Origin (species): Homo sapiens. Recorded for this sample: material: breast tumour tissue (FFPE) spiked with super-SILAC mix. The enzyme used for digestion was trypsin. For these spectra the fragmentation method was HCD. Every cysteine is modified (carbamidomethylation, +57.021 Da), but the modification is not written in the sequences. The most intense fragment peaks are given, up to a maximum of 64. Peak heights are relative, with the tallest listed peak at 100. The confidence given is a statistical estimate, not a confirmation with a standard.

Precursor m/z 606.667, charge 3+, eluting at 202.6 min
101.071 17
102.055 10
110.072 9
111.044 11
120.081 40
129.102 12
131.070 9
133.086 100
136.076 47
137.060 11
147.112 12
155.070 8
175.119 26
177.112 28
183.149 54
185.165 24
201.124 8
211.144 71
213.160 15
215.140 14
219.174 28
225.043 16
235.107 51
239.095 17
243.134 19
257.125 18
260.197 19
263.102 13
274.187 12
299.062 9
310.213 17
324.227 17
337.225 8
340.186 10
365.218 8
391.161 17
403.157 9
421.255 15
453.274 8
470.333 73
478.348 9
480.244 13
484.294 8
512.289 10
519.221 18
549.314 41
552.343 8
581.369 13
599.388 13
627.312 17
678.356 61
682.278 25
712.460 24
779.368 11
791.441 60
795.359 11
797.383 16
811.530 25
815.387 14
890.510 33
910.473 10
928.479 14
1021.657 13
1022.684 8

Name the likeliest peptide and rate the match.
DPGPLFSTIVLEQFVR
Conf.: near certain, 99%

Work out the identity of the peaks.
- 175.119: y1 +R
- 274.187: y2 +V
- 421.255: y3 +F
- 549.314: y4 +Q
- 678.356: y5 +E
- 791.441: y6 +L
- 890.510: y7 +V
- 480.244: b5
- 627.312: b6 +F
- 815.387: b8 +ST
- 928.479: b9 +I
- 797.383: b8-H2O
- 910.473: b9-H2O
- 365.218: internal PGPL
- 512.289: internal PGPLF
- 101.071: immonium Q
- 102.055: immonium E
- 120.081: immonium F

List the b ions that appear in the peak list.
b5, b6, b8 and b9.

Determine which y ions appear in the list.
y1, y2, y3, y4, y5, y6 and y7.

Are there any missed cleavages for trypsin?
None present.

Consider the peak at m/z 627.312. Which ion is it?
The ion at m/z 627.312 is b6, corresponding to the first 6 residues (DPGPLF), charge 1+.